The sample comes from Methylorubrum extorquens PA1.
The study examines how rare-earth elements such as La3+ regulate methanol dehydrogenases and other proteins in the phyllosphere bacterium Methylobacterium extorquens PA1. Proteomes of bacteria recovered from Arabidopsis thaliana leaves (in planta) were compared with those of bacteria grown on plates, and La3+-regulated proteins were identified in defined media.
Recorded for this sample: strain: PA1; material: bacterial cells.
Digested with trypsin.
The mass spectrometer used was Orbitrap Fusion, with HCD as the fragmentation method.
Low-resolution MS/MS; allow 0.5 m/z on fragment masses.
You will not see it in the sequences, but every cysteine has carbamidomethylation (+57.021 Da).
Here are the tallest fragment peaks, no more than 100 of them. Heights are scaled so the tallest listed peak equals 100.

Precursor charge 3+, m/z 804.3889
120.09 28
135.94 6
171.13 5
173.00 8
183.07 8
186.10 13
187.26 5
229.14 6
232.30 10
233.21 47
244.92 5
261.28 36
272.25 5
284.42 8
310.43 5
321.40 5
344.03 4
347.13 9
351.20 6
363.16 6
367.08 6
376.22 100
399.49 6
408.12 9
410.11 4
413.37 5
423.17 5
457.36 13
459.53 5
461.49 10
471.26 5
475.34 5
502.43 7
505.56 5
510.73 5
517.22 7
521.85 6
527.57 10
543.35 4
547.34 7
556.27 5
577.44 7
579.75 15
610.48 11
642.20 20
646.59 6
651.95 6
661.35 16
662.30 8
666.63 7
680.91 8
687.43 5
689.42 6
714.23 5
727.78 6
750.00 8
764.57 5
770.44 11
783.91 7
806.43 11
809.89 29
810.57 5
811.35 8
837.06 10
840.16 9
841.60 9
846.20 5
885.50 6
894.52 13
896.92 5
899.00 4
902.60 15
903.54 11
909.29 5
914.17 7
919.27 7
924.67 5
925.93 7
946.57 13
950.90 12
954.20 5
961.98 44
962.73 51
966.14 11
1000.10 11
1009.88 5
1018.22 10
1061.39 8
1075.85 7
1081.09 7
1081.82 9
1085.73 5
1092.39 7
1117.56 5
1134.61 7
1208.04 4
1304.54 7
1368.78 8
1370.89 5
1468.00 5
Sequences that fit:
  FLDLPDATAVYSGHDYVLSN[Deamidated]GR - 95%
Modifications: deamidation on N20 | Formula: C108H159N27O36 | Monoisotopic mass: 2410.1441 Da | Error: +0.3 ppm | Backbone bonds with an ion: 9 of 21 | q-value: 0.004 | From protein: Hydroxyacylglutathione hydrolase (gloB, A0AAX3W9S5) | Observed mass: 2410.145 Da | Residues the ladder does not order: F1-L2, P5-V10, Y11-G13, H14-Y16, L18-S19, G21-R22
Labelled peaks: imm(F) at 120.09, y2 at 232.30, a2 at 233.21, b2 at 261.28, y3 at 347.13, b3 at 376.22, y12³⁺ at 457.36, y5 at 547.34, y6 at 646.59, y18²⁺ at 961.98, y9 at 1061.39, b20-H2O²⁺ at 1081.82, y12 at 1368.78